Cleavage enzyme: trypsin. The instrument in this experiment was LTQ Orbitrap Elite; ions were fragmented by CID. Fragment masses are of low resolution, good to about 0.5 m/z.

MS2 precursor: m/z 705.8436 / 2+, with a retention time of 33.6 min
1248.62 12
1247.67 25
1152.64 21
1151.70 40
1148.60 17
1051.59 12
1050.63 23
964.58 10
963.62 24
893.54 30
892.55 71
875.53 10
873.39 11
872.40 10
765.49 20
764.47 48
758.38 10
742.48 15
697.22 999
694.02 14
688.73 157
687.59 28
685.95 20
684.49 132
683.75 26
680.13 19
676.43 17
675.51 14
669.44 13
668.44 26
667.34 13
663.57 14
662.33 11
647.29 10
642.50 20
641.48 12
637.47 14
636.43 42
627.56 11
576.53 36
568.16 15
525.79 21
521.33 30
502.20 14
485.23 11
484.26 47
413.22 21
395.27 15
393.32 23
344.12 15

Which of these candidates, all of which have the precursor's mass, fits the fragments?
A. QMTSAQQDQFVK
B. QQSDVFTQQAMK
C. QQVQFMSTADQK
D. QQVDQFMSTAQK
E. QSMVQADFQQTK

Option A. Matched b and y ions stand at 12 for A, 2 for B, 2 for C, 2 for D and 1 for E.

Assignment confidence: firm, 99%
Marked peaks: 393.32 is y3; 521.33 is y4; 636.43 is y5; 764.47 is y6; 892.55 is y7; 963.62 is y8; 1050.63 is y9; 525.79 is y9²⁺; 1151.70 is y10; 576.53 is y10²⁺; 1247.67 is b11-NH3; 697.22 is parent-H2O²⁺; 637.47 is y5 isotope; 765.49 is y6 isotope; 893.54 is y7 isotope; 964.58 is y8 isotope; 1051.59 is y9 isotope; 1152.64 is y10 isotope; 1248.62 is b11-NH3 isotope